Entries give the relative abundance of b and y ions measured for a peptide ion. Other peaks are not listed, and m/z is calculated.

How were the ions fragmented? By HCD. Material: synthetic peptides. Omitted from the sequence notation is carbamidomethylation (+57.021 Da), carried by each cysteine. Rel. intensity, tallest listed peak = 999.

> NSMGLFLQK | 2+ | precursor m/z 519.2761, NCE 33
147.113;215 [y1] 202.082;398 [b2] 275.171;276 [y2] 324.708;5 [y5 2+] 333.123;127 [b3]
353.218;38 [y6 2+] 388.255;301 [y3] 390.144;38 [b4] 418.739;19 [y7 2+] 503.228;13 [b5]
535.324;400 [y4] 648.408;123 [y5] 705.429;999 [y6] 836.470;403 [y7] 923.502;100 [y8]

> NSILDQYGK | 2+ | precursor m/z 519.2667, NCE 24
147.113;41 [y1] 202.082;319 [b2] 204.134;57 [y2] 315.166;302 [b3] 362.187;25 [y6 2+]
367.198;51 [y3] 418.729;46 [y7 2+] 428.250;33 [b4] 462.245;31 [y8 2+] 495.256;63 [y4]
543.277;8 [b5] 610.283;316 [y5] 671.336;4 [b6] 723.367;999 [y6] 834.399;10 [b7]
836.451;447 [y7] 891.421;3 [b8] 923.483;54 [y8]

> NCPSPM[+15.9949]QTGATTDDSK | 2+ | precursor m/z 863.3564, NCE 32
147.113;44 [y1] 234.145;222 [y2] 275.081;670 [b2] 349.172;99 [y3] 372.134;76 [b3]
459.166;74 [b4] 464.199;99 [y4] 565.246;113 [y5] 585.751;42 [y11 2+] 634.277;999 [y12 2+]
666.294;121 [y6] 677.793;82 [y13 2+] 726.320;585 [y14 2+] 737.331;56 [y7] 794.353;224 [y8]
806.335;137 [y15 2+] 895.400;194 [y9] 1023.459;109 [y10] 1170.494;53 [y11] 1267.547;450 [y12]
1354.579;70 [y13] 1451.632;385 [y14]

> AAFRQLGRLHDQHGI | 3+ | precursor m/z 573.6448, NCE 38
132.102;48 [y1] 143.081;25 [b2] 189.123;54 [y2] 326.182;73 [y3] 446.251;25 [b4]
450.762;63 [b8 2+] 454.241;13 [y4] 507.304;21 [b9 2+] 574.310;93 [b5] 575.833;60 [b10 2+]
633.347;999 [b11 2+] 697.376;480 [b12 2+] 765.905;55 [b13 2+]

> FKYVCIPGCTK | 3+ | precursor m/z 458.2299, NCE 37
147.113;99 [y1] 248.160;193 [y2] 276.171;167 [b2] 281.636;244 [y5 2+] 338.178;9 [y6 2+]
349.670;8 [b5 2+] 408.191;196 [y3] 418.194;13 [y7 2+] 439.234;164 [b3] 465.213;454 [y4]
538.302;93 [b4] 562.265;999 [y5] 563.265;340 [b9 2+] 675.349;15 [y6] 698.333;76 [b5]

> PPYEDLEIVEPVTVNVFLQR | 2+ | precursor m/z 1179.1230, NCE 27
175.119;80 [y1] 416.262;83 [y3] 487.219;235 [b4] 602.246;331 [b5] 715.330;132 [b6]
776.441;174 [y6] 844.372;426 [b7] 957.456;612 [b8] 1056.525;422 [b9] 1172.679;999 [y10]
1185.567;571 [b10] 1301.721;697 [y11] 1400.790;522 [y12] 1513.874;318 [y13] 1756.000;101 [y15]

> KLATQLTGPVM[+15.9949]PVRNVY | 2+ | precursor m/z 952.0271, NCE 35
182.081;120 [y1] 242.186;201 [b2] 313.223;493 [b3] 542.330;264 [b5] 551.294;359 [y4]
650.362;71 [y5] 655.414;431 [b6] 745.395;369 [y13 2+] 747.415;999 [y6] 756.461;298 [b7]
811.956;136 [b15 2+] 813.483;250 [b8] 861.490;114 [b16 2+] 894.450;197 [y7] 1009.604;78 [b10]
1090.571;270 [y9] 1147.593;414 [y10] 1248.641;467 [y11] 1361.725;200 [y12] 1489.783;72 [y13]

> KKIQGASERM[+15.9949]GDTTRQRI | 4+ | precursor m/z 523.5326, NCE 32
129.102;427 [b2 2+] 257.197;90 [b2] 370.281;52 [b3] 387.733;488 [y6 2+] 416.262;15 [y3]
417.219;15 [y10 3+] 473.757;18 [y8 2+] 512.923;14 [y13 3+] 531.930;100 [y14 3+] 547.275;21 [y9 2+]
574.616;373 [y15 3+] 612.311;999 [y16 3+] 655.009;626 [y17 3+] 659.333;147 [b12 2+]

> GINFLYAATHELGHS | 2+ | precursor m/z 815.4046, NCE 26
171.113;91 [b2] 243.109;120 [y2] 285.156;517 [b3] 300.130;221 [y3] 413.214;91 [y4]
432.224;566 [b4] 542.257;80 [y5] 543.254;70 [y10 2+] 545.308;265 [b5] 599.796;76 [y11 2+]
609.301;19 [b11 2+] 673.330;199 [y12 2+] 679.316;155 [y6] 708.372;108 [b6] 730.352;469 [y13 2+]
762.883;303 [b14 2+] 779.409;73 [b7] 780.363;245 [y7] 850.446;54 [b8] 851.401;378 [y8]
922.438;621 [y9] 951.493;25 [b9] 1085.501;999 [y10] 1088.552;31 [b10] 1198.585;332 [y11]
1217.595;69 [b11] 1330.679;94 [b12] 1345.654;88 [y12] 1387.700;84 [b13] 1459.696;33 [y13]

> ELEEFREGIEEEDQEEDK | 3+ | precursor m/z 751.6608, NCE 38
147.113;999 [y1] 243.134;510 [b2] 262.140;535 [y2] 391.182;303 [y3] 520.225;371 [y4]
648.284;276 [y5] 648.288;276 [b5] 763.310;301 [y6] 803.347;114 [y13 2+] 803.349;114 [b13 2+]
892.353;273 [y7] 990.453;238 [b8] 1005.924;164 [y16 2+] 1021.396;187 [y8] 1150.438;123 [y9]
1232.579;207 [b10]